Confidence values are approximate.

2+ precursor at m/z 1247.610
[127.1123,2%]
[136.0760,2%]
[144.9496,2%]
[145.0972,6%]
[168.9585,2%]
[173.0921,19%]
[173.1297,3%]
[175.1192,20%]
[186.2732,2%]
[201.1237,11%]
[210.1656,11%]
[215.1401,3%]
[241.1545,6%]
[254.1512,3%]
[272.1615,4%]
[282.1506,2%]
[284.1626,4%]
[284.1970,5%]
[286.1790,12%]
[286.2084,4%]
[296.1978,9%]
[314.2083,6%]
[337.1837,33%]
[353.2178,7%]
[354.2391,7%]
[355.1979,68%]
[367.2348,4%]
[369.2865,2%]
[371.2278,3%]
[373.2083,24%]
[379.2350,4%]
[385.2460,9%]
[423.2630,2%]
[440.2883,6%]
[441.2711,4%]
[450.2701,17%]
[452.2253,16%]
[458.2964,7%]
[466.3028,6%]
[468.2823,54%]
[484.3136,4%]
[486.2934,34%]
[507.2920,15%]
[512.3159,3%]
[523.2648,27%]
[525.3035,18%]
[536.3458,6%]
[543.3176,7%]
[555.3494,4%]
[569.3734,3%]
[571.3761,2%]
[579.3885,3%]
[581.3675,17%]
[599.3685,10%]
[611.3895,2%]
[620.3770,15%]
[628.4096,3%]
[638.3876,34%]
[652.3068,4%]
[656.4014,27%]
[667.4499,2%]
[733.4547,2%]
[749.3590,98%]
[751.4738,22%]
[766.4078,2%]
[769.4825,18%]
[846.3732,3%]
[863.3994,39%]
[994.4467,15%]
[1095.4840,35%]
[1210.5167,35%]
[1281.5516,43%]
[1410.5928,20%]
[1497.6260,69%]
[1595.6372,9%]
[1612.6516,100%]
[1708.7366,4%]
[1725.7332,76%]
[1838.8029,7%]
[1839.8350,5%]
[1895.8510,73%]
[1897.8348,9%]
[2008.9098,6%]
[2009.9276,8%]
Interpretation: TAISLLGLLDSEADTMNPEANYR
Probability: 99%
Competing matches: none close
Modifications: none; Chemical formula: C106H172N28O39S; Monoisotopic mass: 2493.2057 Da; Intensity explained: 82%; Bond coverage: 20 of 22; Species: Bacillus subtilis; Measured neutral mass: 2493.205 Da; Order not shown by the fragments: T1-A2, N21-Y22
Peak assignments: 136.0760 (immonium Y), 145.0972 (a2), 173.0921 (b2), 173.1297 (internal-IS-CO), 175.1192 (y1), 201.1237 (internal-IS), 254.1512 (internal-AIS-H2O), 272.1615 (internal-AIS), 284.1970 (internal-LLG), 286.1790 (b3), 296.1978 (internal-ISL-H2O), 314.2083 (internal-ISL), 355.1979 (b4-H2O), 371.2278 (internal-SLLG), 373.2083 (b4), 385.2460 (internal-AISL), 452.2253 (y3), 458.2964 (a5), 468.2823 (b5-H2O), 486.2934 (b5), 523.2648 (y4), 581.3675 (b6-H2O), 599.3685 (b6), 638.3876 (b7-H2O), 652.3068 (y5), 656.4014 (b7), 749.3590 (y6), 751.4738 (b8-H2O), 769.4825 (b8), 846.3732 (y7-NH3), 863.3994 (y7), 994.4467 (y8), 1095.4840 (y9), 1210.5167 (y10), 1281.5516 (y11), 1410.5928 (y12), 1497.6260 (y13), 1595.6372 (y14-NH3), 1612.6516 (y14), 1725.7332 (y15), 1838.8029 (y16), 1895.8510 (y17), 2008.9098 (y18), 2009.9276 (y18 13C)

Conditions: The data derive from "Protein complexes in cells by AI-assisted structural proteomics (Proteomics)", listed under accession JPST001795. The origin of the sample is Bacillus subtilis subsp. subtilis str. 168. In-cell crosslinking mass spectrometry (DSSO crosslinker) and co-fractionation mass spectrometry were combined to identify protein–protein interactions in Bacillus subtilis 168. The interactions were then modelled with AlphaFold-Multimer. A whole-cell label-free proteome of untreated cells was used to estimate protein abundance. Conditions of this sample: strain: 168. The peptides result from digestion with trypsin. Measured on Q Exactive.